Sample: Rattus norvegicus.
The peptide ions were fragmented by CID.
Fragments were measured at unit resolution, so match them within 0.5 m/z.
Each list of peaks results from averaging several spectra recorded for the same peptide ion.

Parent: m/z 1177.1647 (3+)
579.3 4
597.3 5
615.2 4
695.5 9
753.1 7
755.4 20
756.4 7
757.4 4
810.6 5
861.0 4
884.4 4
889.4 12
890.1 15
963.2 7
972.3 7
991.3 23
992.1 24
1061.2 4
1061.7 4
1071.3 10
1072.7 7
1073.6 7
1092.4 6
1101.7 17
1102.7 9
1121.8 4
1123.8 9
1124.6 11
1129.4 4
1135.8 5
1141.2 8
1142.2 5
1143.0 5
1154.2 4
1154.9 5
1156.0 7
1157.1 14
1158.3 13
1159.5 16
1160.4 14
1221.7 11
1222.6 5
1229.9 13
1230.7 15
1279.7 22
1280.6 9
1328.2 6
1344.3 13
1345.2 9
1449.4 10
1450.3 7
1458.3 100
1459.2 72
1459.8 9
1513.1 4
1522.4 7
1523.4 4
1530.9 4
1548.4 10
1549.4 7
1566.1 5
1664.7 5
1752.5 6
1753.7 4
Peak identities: [(755.4, "y(7)"), (884.4, "y(8) +E"), (1129.4, "y(11) +SSA"), (695.5, "y(13)++ +PY"), (861.0, "y(16)++ +TDD"), (889.4, "y(17)++ +G"), (991.3, "y(19)++ +GF"), (1101.7, "y(21)++ +GY"), (1229.9, "y(23)++ +QE"), (1279.7, "y(24)++ +V"), (1344.3, "y(25)++ +E"), (1458.3, "y(27)++ +PM"), (1522.4, "y(28)++ +Q"), (615.2, "b(7)"), (972.3, "b(10) +PME"), (1071.3, "b(11) +V"), (1548.4, "b(15)"), (1752.5, "b(17) +GF"), (1157.1, "y(22)-H2O++"), (1513.1, "y(28)-H2O++"), (756.4, "y(7) M+1"), (1549.4, "b(15) M+1"), (1753.7, "b(17) M+1")]
Top candidate: Q[-17.0265]GSGSSQPMEVQEGYGFGTDDPYSSAEPHVSGMK [very strong]
Modified residues: cyclisation to pyroglutamate on Q1
Elemental formula: C149H217N39O57S2
Calculated mass: 3528.4722 Da
Explained intensity: 46%
Taxon: Rattus norvegicus
Residues the ladder does not order: Q1-S6, P8-M9, Q12-E13, G14-Y15, G16-F17, T19-D21, P22-Y23, S24-A26, P28-K34